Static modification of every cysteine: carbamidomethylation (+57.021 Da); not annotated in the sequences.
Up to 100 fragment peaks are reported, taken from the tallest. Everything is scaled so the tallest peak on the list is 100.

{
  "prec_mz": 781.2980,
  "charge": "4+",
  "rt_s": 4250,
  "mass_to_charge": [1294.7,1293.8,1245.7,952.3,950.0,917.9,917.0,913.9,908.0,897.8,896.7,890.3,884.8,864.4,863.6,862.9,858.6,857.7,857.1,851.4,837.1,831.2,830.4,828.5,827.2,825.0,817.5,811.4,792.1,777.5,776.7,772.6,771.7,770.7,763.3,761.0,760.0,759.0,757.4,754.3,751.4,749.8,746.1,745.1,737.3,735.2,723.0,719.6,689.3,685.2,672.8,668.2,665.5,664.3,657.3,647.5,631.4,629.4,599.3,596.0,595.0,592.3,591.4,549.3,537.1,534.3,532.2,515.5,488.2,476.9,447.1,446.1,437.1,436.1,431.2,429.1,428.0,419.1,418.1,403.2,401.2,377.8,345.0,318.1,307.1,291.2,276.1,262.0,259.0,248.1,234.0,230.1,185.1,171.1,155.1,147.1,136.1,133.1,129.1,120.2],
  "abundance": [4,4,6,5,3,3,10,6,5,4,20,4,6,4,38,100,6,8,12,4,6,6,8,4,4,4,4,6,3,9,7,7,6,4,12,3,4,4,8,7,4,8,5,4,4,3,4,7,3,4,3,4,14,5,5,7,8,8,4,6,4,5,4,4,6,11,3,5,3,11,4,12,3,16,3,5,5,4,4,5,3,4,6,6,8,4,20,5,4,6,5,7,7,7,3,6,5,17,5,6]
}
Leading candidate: CDCTPGYIGEHCDIDFDDCQDNKCK - 99%
PTMs: only the fixed ones; Elemental formula: C124H184N36O49S5; Calculated mass: 3121.1616 Da; Bonds covered: 13 of 24; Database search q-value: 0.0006; Order not shown by the fragments: C1-D2, G6-Y7, I8-H11, C12-D15, F16-D17, C19-Q20, N22-K23
Peak annotations: 120.2: imm(F), 133.1: a1, 136.1: imm(Y), 147.1: y1, 248.1: a2, 276.1: b2, 307.1: y2, 436.1: b3, 437.1: b3 13C, 476.9: y7^2, 534.3: y8^2, 537.1: b4, 549.3: y4, 664.3: y5, 665.5: y10^2, 757.4: y18^3, 830.4: y20^3, 857.1: y21-H2O^3 or y21-NH3^3, 862.9: y21^3, 896.7: y22^3, 917.0: y14^2, 952.3: y7

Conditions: The sample originates from Mus musculus. Experimental condition: material: foetal testis; time: embryonic day 16.5; genotype: wild type; treatment: benzonase; extract: anti-HA immunoprecipitation. Proteolytic enzyme: trypsin. Mass spectrometer: Orbitrap Fusion Lumos. Fragmentation method: HCD. Fragment masses are of low resolution, good to about 0.5 m/z.